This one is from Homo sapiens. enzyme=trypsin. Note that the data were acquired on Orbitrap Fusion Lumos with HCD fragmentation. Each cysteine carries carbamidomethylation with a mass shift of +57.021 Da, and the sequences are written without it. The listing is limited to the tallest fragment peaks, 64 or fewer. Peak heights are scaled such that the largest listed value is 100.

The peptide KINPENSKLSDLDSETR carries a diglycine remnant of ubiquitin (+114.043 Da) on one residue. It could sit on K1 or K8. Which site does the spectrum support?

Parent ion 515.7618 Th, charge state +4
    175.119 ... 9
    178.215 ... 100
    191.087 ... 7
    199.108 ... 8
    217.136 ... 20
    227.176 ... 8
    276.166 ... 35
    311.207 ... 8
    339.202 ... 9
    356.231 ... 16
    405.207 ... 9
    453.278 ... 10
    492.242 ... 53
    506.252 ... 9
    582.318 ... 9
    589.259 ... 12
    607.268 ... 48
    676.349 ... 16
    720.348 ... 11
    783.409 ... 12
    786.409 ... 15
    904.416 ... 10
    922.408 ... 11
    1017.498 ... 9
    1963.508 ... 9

The modification sits at K8, so the peptide is KINPENSK[GG]LSDLDSETR. Localization to K8 is in line with b4 at 453.278, b5 at 582.318 and b7 at 783.409; localization to K1 is not.

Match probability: 0.98
Marked peaks:
y1 175.119
y2 276.166
y3 405.207
y4 492.242
y5 607.268
y6 720.348
y8 922.408
b3 356.231
b4 453.278
b5 582.318
b7 783.409
y5-H2O 589.259
y8-H2O 904.416
y9-H2O 1017.498
b3-NH3 339.202